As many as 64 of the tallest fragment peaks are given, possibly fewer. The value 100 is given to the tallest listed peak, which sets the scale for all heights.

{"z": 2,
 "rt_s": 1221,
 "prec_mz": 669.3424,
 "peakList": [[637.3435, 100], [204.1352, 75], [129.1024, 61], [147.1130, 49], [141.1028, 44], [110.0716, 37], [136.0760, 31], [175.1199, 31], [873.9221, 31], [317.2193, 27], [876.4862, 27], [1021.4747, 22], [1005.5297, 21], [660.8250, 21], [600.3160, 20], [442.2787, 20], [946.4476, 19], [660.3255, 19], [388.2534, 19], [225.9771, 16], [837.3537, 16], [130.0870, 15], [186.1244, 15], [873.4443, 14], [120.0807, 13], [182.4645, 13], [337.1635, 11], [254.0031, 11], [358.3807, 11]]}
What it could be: {"[Carbamidomethyl]-KM[Oxidation]EPDYLALGK": "60%", "K[Carbamidomethyl]M[Oxidation]EPDYLALGK": "25%"}
The site of the modification is ambiguous.
Annotated peaks under the best match:
y1-H2O 129.1024
y1-NH3 130.0870
Imm-Y 136.0760
y1 147.1130
b1 186.1244
y2 204.1352
y3 317.2193
y4 388.2534
prec-CH4SO²⁺ 637.3435
prec-NH3²⁺ 660.8250
b6 837.3537
y8 876.4862
y9 1005.5297
b8 1021.4747

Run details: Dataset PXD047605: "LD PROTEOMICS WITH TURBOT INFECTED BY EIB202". Source species: Scophthalmus maximus. Recorded for this sample: material: liver lipid droplets; time: 48 hours post-injection; treatment: PBS injection (control). Digestion was done with trypsin. Setup: Q Exactive HF, HCD.